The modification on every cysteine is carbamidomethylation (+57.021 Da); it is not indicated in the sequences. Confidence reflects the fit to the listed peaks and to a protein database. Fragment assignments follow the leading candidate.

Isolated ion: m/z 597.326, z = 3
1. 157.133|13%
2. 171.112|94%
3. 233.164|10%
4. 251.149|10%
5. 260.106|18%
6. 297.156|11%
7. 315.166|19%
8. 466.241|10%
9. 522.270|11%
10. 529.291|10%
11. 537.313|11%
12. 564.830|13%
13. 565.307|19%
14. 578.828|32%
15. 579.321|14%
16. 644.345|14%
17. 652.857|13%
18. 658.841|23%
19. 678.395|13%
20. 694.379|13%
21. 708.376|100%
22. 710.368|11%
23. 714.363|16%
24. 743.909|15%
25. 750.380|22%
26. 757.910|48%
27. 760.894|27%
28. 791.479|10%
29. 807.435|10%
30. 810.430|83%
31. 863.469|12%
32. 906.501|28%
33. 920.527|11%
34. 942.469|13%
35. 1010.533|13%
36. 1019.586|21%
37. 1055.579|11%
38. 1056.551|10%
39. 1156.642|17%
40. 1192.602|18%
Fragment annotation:
  171.11 b2
  810.43 y14^2+
  760.89 y13^2+
  315.17 y3-H2O
  1192.60 y10
  714.36 y6
  644.35 y11-H2O^2+
  942.47 y8
  710.37 y12^2+
  466.24 int(TNLH)
Suggested sequence: AVVTNLHLLDLHMQVS
Certainty: 90%
Mods: none
Chemical formula: C79H132N22O23S
Intensity explained: 35%
Cleavages seen: 6 of 15
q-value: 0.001
Order not shown by the fragments: A1-V2, N5-L6, H7-L8, L9-D10, L11-S16

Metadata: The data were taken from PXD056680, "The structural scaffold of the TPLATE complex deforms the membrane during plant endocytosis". The biological source of the sample is Arabidopsis thaliana. The peptides come from proteins digested with trypsin.